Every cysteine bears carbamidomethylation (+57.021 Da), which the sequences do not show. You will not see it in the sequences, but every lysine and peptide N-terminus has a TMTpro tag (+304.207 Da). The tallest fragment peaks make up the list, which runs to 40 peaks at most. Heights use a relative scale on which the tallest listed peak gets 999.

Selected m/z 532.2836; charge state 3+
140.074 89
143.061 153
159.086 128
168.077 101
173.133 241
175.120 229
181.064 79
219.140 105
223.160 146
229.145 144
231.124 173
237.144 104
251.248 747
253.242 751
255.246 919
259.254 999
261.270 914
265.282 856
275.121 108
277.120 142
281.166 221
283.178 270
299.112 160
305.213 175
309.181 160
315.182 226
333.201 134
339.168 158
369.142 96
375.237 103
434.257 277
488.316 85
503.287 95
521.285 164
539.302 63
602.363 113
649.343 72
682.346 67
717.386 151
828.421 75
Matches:
* ESQTQDNITVR - fairly confident, 90%
Modifications: only the fixed ones | Formula: C59[13C]7H112N18[15N]2O25 | Theoretical neutral mass: 1593.8283 Da | Error: +0.4 ppm | Precursor neutral mass: 1593.829 Da | Residues whose order the peaks leave open: T4-Q5, T9-V10
Peak assignments:
  175.12 y1
  305.21 whole tag
  375.24 y3
  434.26 b1
  488.32 y4
  503.29 b2-H2O
  521.29 b2
  602.36 y5
  649.34 b3
  717.39 y6
  828.42 y7-NH3

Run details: The sample was obtained from Cricetulus griseus. Conditions of this sample: run type: fraction series; strain: CHO-K1 GS; material: cells; extract: tryptic peptides, high pH reversed-phase fraction; fraction: fraction 1. The proteins underwent trypsin digestion. The instrument in this experiment was timsTOF Pro.